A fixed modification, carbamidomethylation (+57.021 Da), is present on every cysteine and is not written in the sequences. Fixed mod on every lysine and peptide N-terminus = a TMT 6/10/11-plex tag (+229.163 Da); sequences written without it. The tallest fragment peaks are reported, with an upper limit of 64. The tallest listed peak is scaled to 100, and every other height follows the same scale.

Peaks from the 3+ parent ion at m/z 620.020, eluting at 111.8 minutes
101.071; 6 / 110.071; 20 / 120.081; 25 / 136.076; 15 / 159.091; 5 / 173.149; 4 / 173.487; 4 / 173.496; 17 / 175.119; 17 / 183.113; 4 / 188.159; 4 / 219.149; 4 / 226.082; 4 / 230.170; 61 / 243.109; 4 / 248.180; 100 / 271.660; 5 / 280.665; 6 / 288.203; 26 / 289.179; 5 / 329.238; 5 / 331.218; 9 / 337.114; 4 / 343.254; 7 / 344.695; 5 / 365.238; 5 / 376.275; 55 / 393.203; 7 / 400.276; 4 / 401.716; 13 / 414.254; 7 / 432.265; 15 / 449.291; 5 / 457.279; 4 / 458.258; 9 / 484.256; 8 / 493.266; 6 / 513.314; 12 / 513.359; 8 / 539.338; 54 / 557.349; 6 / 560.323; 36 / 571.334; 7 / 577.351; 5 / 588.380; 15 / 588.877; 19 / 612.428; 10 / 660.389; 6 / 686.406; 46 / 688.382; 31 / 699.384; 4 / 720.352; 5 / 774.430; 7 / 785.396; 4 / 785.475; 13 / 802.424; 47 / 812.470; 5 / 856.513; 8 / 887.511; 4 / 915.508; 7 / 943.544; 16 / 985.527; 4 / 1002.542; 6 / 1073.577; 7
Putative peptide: TTQQNISAVFYK 99%
Modified residues: only the fixed ones | Formula: C79[13C]8H138N18[15N]2O24 | Theoretical neutral mass: 1857.0402 Da | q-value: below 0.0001 | Neutral mass: 1857.038 Da
Peak assignments: 376.275 -> y1 +K | 539.338 -> y2 +Y | 686.406 -> y3 +F | 785.475 -> y4 +V | 856.513 -> y5 +A | 943.544 -> y6 +S | 331.218 -> b1 +T | 432.265 -> b2 +T | 560.323 -> b3 +Q | 688.382 -> b4 +Q | 802.424 -> b5 +N | 915.508 -> b6 +I | 1002.542 -> b7 +S | 1073.577 -> b8 +A | 414.254 -> b2-H2O | 785.396 -> b5-NH3 | 660.389 -> a4 | 774.430 -> a5 | 887.511 -> a6 | 243.109 -> internal-QN | 101.071 -> Imm-Q | 120.081 -> Imm-F | 136.076 -> Imm-Y | 230.170 -> tag ion

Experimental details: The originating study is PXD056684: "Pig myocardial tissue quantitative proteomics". Organism of origin: Sus scrofa domesticus. The study asks how low cumulative doses of doxorubicin affect the myocardium of pigs with pre-existing left ventricular pressure overload from aortic banding. Sixteen pigs were split into control, doxorubicin, banding and banding plus doxorubicin groups, and the heart tissue was analysed by TMT10plex quantitative proteomics, with groups mixed within each multiplex run. Recorded for this sample: strain: Large White; material: myocardial tissue. Digestion protease: trypsin. Recorded with HCD fragmentation (instrument: Orbitrap Fusion).